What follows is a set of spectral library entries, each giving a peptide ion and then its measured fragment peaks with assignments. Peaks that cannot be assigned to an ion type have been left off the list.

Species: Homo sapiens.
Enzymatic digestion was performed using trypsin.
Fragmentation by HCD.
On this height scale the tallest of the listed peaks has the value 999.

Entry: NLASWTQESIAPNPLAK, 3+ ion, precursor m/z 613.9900
159.092	80	imm W
200.140	492	a2
201.124	38	y2-NH3
212.103	80	int PN
228.134	345	b2
258.109	50	int QE
299.170	77	b3
320.197	66	y6++
355.715	46	y7++
428.287	375	y4
639.383	999	y6
710.421	883	y7
823.508	247	y8
910.536	294	y9
999.453	180	b9-H2O
1039.578	194	y10
Confidence: 99%